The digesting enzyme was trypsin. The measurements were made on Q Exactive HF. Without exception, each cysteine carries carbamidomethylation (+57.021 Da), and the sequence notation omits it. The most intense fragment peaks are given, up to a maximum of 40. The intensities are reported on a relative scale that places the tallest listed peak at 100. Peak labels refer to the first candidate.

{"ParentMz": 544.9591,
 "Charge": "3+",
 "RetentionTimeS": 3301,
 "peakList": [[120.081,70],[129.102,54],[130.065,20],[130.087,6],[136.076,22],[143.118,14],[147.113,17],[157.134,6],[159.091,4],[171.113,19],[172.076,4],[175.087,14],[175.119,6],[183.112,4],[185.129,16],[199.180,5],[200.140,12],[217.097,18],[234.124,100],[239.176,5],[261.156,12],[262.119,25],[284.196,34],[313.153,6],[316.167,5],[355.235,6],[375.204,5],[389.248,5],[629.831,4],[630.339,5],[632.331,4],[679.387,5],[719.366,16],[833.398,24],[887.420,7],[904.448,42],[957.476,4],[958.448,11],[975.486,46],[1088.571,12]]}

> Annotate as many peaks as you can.
120.081 -> Imm-F | 129.102 -> y1-H2O | 130.087 -> y1-NH3 | 143.118 -> int. IG-CO | 147.113 -> y1 | 157.134 -> int. LA-CO | 171.113 -> int. IG | 185.129 -> int. LA | 234.124 -> a2 | 262.119 -> b2 | 284.196 -> int. IGL | 355.235 -> int. GLLA | 375.204 -> b3 | 389.248 -> y3 | 629.831 -> y12++ | 630.339 -> y12++ M+1 | 632.331 -> y5 | 719.366 -> y6 | 833.398 -> y7 | 887.420 -> y8-NH3 | 904.448 -> y8 | 957.476 -> y9-H2O | 958.448 -> y9-NH3 | 975.486 -> y9 | 1088.571 -> y10

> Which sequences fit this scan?
NFIGLLAANSNENKK
Conf.: 99%

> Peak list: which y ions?
y1, y3, y5, y6, y7, y8, y9, y10 and y12.

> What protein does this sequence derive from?
ATP-binding cassette domain-containing protein (IGS65_001580, A0AAX1K491), residues 312 to 326 (other genes whose proteins hold it: 1).

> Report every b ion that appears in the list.
b2 and b3.

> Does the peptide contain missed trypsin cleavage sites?
Missed cleavage count: 1; located after K14.